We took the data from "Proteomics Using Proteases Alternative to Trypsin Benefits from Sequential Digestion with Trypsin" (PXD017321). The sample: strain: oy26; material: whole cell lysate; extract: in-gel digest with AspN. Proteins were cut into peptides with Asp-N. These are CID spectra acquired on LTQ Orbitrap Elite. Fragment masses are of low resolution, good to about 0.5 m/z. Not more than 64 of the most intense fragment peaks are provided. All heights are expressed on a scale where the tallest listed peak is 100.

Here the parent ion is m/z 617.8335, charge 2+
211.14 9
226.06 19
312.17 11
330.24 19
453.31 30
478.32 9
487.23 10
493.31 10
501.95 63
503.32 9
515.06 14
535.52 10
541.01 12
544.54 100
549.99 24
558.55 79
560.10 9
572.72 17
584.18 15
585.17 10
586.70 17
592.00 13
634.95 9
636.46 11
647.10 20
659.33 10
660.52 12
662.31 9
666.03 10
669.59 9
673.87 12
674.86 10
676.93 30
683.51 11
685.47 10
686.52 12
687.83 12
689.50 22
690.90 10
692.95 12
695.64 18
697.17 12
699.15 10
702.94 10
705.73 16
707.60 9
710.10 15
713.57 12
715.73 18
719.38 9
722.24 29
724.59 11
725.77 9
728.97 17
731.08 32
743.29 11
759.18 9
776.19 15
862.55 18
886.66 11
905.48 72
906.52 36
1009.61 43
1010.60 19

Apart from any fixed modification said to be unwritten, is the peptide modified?
No, none.

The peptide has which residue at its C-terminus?
Threonine (T)

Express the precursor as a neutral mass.
By the relation M = (m/z − 1.00728) × 2, M is 1233.652 Da.

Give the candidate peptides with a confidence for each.
PQFFRTQPLT, 0.99

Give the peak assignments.
y_3	330.24
y_7	862.55
y_8	1009.61
b_2	226.06
b_7	905.48
b_8^2+	501.95
b_9^2+	558.55
b_4-17	503.32
b_5-17	659.33
b_7 M+1	906.52
y_8 M+1	1010.60

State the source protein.
Uncharacterized protein UNK4,15 (SPAC2E11.15, O14080), residues 2 to 11.

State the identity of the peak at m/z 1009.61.
At m/z 1009.61: y_8, corresponding to the last 8 residues (FFRTQPLT), charge 1+.

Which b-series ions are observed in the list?
b2, b7, b8 and b9.

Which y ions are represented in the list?
y3, y7 and y8.